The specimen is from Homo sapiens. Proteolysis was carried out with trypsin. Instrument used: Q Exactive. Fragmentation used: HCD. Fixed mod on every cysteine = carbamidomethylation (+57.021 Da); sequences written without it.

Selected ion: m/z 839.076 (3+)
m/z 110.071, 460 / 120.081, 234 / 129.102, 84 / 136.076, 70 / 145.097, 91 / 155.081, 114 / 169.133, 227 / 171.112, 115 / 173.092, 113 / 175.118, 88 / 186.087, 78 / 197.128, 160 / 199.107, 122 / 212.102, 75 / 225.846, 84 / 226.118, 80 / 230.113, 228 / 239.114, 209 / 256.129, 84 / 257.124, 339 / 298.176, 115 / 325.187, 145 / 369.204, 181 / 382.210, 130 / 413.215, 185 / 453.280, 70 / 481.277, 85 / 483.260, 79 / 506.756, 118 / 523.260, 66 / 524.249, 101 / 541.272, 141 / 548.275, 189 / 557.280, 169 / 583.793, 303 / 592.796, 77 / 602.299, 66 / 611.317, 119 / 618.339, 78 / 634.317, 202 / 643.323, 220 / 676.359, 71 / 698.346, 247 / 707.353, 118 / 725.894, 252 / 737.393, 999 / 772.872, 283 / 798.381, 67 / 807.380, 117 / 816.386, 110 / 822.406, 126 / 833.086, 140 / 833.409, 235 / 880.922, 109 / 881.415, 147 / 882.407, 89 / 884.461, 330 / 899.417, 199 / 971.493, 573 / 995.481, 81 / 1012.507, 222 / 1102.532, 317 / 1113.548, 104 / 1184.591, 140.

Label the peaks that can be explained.
y2 +HT = 257.124, y4 +GV = 413.215, y5 +Q = 541.272, y7 +PV = 737.393, y7(2+) = 369.204, y8 +F = 884.461, y9 +S = 971.493, y10 +M = 1102.532, b2 +TP = 199.107, b3 +V = 298.176, b5 +AN = 483.260, b6 +Q = 611.317, b7 +S = 698.346, b9 +SN = 899.417, b10 +L = 1012.507, b11 +T = 1113.548, b12 +A = 1184.591, y2-H2O = 239.114, y5-H2O = 523.260, y5-NH3 = 524.249, b9-H2O = 881.415, b10-NH3 = 995.481, a2 = 171.112, prec-NH3(3+) = 833.409, TA-CO internal = 145.097, TA-H2O internal = 155.081, PV-CO internal = 169.133, TA internal = 173.092, AN internal = 186.087, PV internal = 197.128, TQ-H2O internal = 212.102, TQ internal = 230.113, PVQ internal = 325.187, PVAN internal = 382.210, PVQGV internal = 481.277, PVQGVH internal = 618.339, Imm-H = 110.071, Imm-F = 120.081

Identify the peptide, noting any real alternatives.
{"TPVANQSSNLTATQMSFPVQGVHT": "98%"}

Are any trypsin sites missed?
Count: 0.